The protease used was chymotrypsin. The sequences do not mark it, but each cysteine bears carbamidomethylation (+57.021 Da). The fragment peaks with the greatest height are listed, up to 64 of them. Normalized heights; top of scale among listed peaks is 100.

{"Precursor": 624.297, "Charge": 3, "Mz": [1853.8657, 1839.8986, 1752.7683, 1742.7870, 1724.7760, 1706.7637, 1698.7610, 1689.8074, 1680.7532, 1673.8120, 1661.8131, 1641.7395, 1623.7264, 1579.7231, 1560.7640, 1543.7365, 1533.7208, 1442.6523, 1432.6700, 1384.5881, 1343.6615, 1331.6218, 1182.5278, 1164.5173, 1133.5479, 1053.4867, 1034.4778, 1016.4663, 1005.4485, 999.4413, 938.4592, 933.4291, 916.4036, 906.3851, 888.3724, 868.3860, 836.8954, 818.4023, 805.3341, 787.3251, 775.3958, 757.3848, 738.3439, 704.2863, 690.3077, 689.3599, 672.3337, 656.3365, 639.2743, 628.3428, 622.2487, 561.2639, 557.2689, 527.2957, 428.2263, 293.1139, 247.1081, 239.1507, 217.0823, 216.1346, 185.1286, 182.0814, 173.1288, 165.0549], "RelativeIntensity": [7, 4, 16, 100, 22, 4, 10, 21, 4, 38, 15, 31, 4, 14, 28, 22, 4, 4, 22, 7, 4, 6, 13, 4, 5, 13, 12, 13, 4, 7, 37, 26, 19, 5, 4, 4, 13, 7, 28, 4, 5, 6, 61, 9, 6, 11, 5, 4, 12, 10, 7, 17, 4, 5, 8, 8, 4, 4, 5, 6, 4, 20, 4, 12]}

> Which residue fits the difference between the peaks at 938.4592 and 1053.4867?
Delta = 115.0275; match: aspartate (D) (residue mass 115.0269).

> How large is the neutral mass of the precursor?
It comes to 1869.869 Da, via (m/z − 1.00728) × 3.

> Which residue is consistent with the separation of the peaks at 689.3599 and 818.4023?
A difference of 129.0424 is observed; it matches glutamate (E), residue mass 129.0426.

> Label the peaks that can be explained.
182.0814 y1
217.0823 int. DT
293.1139 y2-H2O
428.2263 int. VRGD
622.2487 y5-NH3
639.2743 y5
672.3337 b6-NH3
689.3599 b6
738.3439 y6
818.4023 b7
836.8954 b15-NH3++
916.4036 b8-NH3
933.4291 b8
938.4592 y8
1016.4663 b9-H2O
1034.4778 b9
1053.4867 y9
1133.5479 b10
1164.5173 y10-H2O
1182.5278 y10
1384.5881 y12
1543.7365 b14-NH3
1560.7640 b14
1623.7264 y14-H2O
1641.7395 y14
1661.8131 a15
1689.8074 b15
1724.7760 y15-H2O
1742.7870 y15

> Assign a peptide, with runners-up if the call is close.
KTTRSDEDTVVRGDEY [confident, 99%]

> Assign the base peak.
Ion y15 is the peak at m/z 1742.7870: the last 15 residues (TTRSDEDTVVRGDEY), charge 1+.